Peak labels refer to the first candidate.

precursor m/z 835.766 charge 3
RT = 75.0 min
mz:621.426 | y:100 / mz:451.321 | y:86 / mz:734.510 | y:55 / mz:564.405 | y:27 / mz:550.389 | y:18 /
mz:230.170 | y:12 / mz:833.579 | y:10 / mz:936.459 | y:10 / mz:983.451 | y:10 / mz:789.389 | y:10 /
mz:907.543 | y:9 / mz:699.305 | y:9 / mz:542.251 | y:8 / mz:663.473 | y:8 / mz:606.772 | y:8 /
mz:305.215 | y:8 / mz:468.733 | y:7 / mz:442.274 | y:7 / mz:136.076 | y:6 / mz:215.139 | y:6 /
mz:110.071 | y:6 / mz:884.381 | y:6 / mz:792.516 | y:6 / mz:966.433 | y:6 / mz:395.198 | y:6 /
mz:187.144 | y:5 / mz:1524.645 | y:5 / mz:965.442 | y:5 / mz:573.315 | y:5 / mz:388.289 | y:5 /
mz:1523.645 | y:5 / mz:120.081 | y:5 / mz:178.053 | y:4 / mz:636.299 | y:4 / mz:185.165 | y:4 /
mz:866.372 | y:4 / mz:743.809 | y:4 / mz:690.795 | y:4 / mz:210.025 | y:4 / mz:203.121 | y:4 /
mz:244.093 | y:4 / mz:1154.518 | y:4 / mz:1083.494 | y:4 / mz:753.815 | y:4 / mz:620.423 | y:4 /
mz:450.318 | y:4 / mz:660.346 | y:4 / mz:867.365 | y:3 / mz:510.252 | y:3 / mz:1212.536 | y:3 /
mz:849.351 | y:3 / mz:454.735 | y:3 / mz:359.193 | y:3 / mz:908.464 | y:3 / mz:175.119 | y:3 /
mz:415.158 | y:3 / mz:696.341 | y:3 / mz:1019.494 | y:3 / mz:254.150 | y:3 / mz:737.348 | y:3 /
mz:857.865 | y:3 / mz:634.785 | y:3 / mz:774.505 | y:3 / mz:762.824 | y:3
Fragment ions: 451.32 -> y1, 564.41 -> y2, 621.43 -> y3, 734.51 -> y4, 833.58 -> y5, 215.14 -> b2, 359.19 -> b4, 636.30 -> b6, 737.35 -> b7, 884.38 -> b8, 983.45 -> b9, 1154.52 -> b11, 254.15 -> b3-H2O, 866.37 -> b8-H2O, 965.44 -> b9-H2O, 966.43 -> b9-NH3, 1523.65 -> b15-H2O, 187.14 -> a2, 244.09 -> int. NE, 415.16 -> int. GNNE, 136.08 -> imm. Y, 305.22 -> tag ion, 1524.65 -> b15-H2O iso1
Call: LTGSYNTM[+15.9949]VGNNEGSMVLGLK[+304.2071]
Conf.: probable
Modified residues: oxidation on M8 and a TMTpro tag on K21
Backbone bonds with an ion: 12 of 20
Protein match: Sorting and assembly machinery component 50 homolog (Samm50, Q8BGH2)
Organism: Mus musculus
Precursor neutral mass: 2504.276 Da
Residues whose order the peaks leave open: L1-T2, G3-S4, Y5-N6, G10-N11, N12-M16

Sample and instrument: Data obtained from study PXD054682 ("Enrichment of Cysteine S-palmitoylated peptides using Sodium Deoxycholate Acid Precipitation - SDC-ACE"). Organisms in this study: Acyrthosiphon pisum and Mus musculus. Digestion enzyme: trypsin. MS/MS fragmentation: HCD.